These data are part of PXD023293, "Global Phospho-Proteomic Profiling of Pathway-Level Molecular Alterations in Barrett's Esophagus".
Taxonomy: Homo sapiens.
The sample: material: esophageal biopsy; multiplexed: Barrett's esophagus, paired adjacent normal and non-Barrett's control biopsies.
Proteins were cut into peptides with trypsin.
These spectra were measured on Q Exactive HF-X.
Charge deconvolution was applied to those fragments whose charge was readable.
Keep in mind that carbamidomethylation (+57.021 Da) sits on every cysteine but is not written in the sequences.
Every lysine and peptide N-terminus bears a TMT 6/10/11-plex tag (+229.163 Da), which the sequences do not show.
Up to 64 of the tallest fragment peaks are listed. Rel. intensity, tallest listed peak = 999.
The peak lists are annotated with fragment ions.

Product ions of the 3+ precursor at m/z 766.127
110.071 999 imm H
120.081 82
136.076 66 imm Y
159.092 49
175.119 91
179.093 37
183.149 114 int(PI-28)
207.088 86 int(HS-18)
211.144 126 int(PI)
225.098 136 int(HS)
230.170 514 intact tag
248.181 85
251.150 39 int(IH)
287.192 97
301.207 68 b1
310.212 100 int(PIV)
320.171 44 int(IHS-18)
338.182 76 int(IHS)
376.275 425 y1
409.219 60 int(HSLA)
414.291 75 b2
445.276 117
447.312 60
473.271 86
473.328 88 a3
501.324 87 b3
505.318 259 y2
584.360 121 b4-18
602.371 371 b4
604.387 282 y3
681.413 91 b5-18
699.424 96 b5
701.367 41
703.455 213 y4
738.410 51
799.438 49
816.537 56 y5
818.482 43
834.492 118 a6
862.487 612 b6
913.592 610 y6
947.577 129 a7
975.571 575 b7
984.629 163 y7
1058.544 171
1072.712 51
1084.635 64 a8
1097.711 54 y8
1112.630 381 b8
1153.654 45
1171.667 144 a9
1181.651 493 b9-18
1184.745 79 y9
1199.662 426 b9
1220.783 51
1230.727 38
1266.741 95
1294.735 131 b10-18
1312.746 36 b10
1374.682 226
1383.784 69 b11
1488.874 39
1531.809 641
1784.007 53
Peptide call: ALSTPYIHSLAPIVVEK (prob. 0.99)
Elemental formula: C102[13C]8H180N22[15N]2O28
Theoretical neutral mass: 2295.3608 Da
Intensity explained: 79%
Bond coverage: 16 of 16
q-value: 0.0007
Protein: HEAT repeat-containing protein 5B (HEATR5B, Q9P2D3)
Taxon: Homo sapiens
Stretches of unproven order: none